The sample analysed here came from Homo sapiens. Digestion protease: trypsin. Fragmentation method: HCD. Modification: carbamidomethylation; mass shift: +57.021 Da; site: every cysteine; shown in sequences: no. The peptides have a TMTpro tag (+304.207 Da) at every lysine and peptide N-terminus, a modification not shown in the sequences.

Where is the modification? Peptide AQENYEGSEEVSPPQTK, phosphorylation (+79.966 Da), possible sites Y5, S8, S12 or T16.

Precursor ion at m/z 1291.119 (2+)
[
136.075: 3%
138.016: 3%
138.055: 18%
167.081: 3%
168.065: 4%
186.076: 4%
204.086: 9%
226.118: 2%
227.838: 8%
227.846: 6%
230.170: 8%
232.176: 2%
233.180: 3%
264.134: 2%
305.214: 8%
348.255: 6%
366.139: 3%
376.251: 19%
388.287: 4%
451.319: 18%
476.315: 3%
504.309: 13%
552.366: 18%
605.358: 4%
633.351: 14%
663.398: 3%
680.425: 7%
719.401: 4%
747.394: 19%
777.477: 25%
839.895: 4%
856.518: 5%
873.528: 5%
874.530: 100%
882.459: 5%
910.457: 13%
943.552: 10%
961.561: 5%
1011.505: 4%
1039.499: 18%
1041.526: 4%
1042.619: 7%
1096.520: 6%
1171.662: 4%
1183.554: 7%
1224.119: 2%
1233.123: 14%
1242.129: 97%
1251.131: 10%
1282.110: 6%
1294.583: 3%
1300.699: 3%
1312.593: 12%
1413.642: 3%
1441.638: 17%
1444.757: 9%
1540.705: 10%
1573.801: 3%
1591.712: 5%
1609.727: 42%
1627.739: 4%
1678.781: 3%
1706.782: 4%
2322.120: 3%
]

Placement on S12 fits b9 at 1312.593, b10 at 1441.638 and b11 at 1540.705; placement on S8 does not. A modification at S12 accounts for y2 at 552.366, y4 at 777.477 and y5 at 874.530, whereas one at T16 does not. S12 accounts for b5 at 910.457, b6 at 1039.499 and b10 at 1441.638, which Y5 cannot do. Localized to S12: AQENYEGSEEVS[+79.9663]PPQTK.

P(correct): 99%
Annotated peaks:
- 136.075: immonium Y
- 226.118: PQ internal
- 305.214: tag ion
- 348.255: a1
- 376.251: b1
- 451.319: y1
- 476.315: a2
- 504.309: b2
- 552.366: y2
- 605.358: a3
- 633.351: b3
- 663.398: y3-NH3
- 680.425: y3
- 719.401: a4
- 747.394: b4
- 777.477: y4
- 856.518: y5-H2O
- 874.530: y5
- 882.459: a5
- 910.457: b5
- 943.552: y6-H3PO4
- 1011.505: a6
- 1039.499: b6
- 1041.526: y6
- 1042.619: y7-H3PO4
- 1096.520: b7
- 1171.662: y8-H3PO4
- 1183.554: b8
- 1242.129: precursor-H3PO4^2
- 1282.110: precursor-H2O^2
- 1294.583: b9-H2O
- 1300.699: y9-H3PO4
- 1312.593: b9
- 1413.642: a10
- 1441.638: b10
- 1444.757: y11-H3PO4
- 1540.705: b11
- 1573.801: y12-H3PO4
- 1609.727: b12-H3PO4
- 1706.782: b13-H3PO4